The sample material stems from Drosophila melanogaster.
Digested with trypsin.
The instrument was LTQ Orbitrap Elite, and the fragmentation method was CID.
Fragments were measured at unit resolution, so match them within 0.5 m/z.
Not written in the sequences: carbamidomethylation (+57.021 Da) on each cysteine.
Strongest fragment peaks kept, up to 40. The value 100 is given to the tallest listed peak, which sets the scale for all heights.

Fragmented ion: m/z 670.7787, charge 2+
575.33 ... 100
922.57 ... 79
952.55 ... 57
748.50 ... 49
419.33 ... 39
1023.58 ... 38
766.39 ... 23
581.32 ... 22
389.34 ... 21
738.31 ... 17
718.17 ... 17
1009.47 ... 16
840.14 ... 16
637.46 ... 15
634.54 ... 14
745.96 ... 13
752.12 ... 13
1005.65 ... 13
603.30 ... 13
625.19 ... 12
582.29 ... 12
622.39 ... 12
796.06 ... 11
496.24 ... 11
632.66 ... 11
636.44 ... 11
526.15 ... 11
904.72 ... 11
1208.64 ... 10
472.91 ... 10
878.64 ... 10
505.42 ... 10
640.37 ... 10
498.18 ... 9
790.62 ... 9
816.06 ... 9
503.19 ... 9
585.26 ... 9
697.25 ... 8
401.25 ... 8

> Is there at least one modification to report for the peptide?
Yes. Mods: cyclisation to pyroglutamate on the N-terminus.

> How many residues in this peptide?
The peptide is 12 residues long.

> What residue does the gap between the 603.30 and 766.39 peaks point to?
A difference of 163.09 is observed; it matches tyrosine (Y), residue mass 163.06.

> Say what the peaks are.
389.34 [y4] | 575.33 [y5 +W] | 738.31 [y6 +Y] | 922.57 [y8 +PS] | 1009.47 [y9 +S] | 419.33 [b4] | 603.30 [b6 +PS] | 766.39 [b7 +Y] | 952.55 [b8 +W] | 1023.58 [b9 +A] | 1208.64 [b11 +GQ] | 401.25 [b4-H2O] | 498.18 [b5-H2O] | 585.26 [b6-H2O] | 748.50 [b7-H2O] | 1005.65 [b9-H2O]

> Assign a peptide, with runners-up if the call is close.
[Gln->pyro-Glu]-QGYSPSYWAGQN
Confidence in the match: very strong

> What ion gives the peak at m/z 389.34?
You are looking at y4 at m/z 389.34, which corresponds to the last 4 residues (AGQN), charge 1+.

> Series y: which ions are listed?
y4, y5, y6, y8 and y9.

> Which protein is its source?
Isoform A of Protein lingerer (lig, Q86S05-2), residues 1332 to 1343 (shared; other genes: 3).